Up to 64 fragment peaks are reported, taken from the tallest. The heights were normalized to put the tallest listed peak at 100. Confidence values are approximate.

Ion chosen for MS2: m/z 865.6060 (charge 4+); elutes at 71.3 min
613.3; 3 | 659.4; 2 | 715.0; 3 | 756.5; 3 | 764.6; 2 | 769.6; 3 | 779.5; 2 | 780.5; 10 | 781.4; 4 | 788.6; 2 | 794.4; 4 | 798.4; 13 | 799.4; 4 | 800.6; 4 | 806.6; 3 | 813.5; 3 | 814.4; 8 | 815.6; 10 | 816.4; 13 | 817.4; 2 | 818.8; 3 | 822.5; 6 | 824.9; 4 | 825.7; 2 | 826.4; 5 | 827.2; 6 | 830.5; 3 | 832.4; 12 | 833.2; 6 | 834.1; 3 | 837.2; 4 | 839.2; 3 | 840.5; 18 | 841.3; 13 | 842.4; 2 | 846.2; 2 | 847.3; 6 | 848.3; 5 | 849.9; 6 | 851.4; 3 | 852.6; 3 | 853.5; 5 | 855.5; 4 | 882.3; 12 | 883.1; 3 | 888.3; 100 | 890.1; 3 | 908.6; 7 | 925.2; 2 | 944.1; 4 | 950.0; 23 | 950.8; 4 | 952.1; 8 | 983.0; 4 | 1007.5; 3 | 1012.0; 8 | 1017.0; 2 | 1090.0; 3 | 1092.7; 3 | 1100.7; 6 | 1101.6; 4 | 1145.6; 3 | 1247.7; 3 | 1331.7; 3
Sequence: IALESVGQPEEQM[Oxidation]ESGNC[Carbamidomethyl]S[Phospho]GGDDDWTHLSSK
Confidence: very weak
Other contenders: IALESVGQPEEQM[Oxidation]ESGNC[Carbamidomethyl]SGGDDDWTHLS[Phospho]SK - very weak; IALESVGQPEEQM[Oxidation]ESGNC[Carbamidomethyl]SGGDDDWTHLSS[Phospho]K - very weak; IALESVGQPEEQM[Oxidation]ESGNC[Carbamidomethyl]SGGDDDWT[Phospho]HLSSK - very weak
Marked peaks (first sequence): 613.3 = b6, 780.5 = b8-H2O, 798.4 = b8, 799.4 = b8 13C, 840.5 = y7-H2O, 888.3 = y23+++, 950.0 = y25+++, 952.1 = y17++, 1090.0 = y19++

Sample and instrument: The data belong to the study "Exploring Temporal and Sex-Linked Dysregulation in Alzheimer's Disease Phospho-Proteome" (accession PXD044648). The biological source of the sample is Mus musculus. Sample details: material: hippocampus; time: 9 months of age; extract: TiO2-enriched phosphopeptides. Enzyme: trypsin. Acquisition details: instrument LTQ Orbitrap Elite, fragmentation CID. The fragment scans are low resolution (about ±0.5 m/z).